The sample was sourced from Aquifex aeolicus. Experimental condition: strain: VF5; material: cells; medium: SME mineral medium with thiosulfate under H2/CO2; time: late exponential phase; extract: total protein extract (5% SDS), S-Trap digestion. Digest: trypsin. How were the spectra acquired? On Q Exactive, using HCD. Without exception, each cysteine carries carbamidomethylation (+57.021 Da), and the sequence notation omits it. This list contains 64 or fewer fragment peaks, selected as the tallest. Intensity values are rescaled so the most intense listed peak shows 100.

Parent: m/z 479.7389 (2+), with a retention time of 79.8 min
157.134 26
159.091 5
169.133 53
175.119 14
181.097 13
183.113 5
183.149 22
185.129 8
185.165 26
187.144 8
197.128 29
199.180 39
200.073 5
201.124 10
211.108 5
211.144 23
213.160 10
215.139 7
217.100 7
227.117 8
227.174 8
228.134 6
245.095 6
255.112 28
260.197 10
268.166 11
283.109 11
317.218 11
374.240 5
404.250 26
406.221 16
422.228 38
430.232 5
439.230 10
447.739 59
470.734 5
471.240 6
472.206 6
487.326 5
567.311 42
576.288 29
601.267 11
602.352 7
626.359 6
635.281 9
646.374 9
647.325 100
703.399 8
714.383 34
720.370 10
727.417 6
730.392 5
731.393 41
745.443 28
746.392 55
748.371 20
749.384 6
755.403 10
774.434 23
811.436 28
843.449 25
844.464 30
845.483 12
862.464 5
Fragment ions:
m/z 181.097: b2-CH4SO
m/z 217.100: a2
m/z 245.095: b2
m/z 260.197: y2
m/z 317.218: y3
m/z 404.250: y4
m/z 406.221: y7^2+
m/z 447.739: p-CH4SO^2+
m/z 470.734: p-H2O^2+
m/z 471.240: p-H2O^2+ isotope
m/z 567.311: y5
m/z 635.281: b6-CH4SO
m/z 714.383: y6
m/z 748.371: b7-CH4SO
m/z 811.436: y7
Proposed peptide: M[Oxidation]PFYSGIK
Match confidence: toss-up
Alternatives: M[Oxidation]PFYSGLK (toss-up)
The I/L forms fit the peaks equally well.
Neutral mass: 957.463 Da